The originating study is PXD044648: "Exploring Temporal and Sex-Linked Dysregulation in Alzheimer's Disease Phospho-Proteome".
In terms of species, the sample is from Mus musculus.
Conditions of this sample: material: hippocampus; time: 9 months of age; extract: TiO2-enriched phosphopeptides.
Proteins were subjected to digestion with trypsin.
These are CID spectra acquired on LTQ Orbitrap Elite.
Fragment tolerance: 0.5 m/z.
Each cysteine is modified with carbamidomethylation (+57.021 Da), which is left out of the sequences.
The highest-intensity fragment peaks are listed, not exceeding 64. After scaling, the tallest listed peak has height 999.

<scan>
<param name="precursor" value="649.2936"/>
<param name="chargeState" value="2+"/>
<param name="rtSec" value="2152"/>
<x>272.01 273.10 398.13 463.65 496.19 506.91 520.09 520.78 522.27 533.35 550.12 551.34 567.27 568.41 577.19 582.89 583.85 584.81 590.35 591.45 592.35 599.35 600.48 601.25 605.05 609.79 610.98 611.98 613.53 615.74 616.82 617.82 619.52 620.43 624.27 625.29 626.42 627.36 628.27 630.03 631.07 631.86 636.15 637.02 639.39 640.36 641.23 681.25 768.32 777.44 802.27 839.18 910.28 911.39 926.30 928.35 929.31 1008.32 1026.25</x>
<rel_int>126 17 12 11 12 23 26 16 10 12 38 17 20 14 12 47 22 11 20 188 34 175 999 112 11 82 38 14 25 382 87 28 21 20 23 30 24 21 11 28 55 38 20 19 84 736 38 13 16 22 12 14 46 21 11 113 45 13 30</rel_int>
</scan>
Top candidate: EELSASGKGS(ph)PR
Est. probability: 0.99
Mass error: +1.2 ppm
Protein: Apoptosis-inducing factor 3 (Aifm3, Q3TY86)
Location: 27-38
Taxon: Mus musculus
Neutral mass: 1296.573 Da
Fragment assignments: 272.01 [y2], 398.13 [y4-H3PO4], 520.09 [y10++], 599.35 [b6-H2O], 600.48 [precursor-H3PO4++], 624.27 [y5], 640.36 [precursor-H2O++], 928.35 [b10-H3PO4], 929.31 [b10-H3PO4 13C], 1026.25 [b10]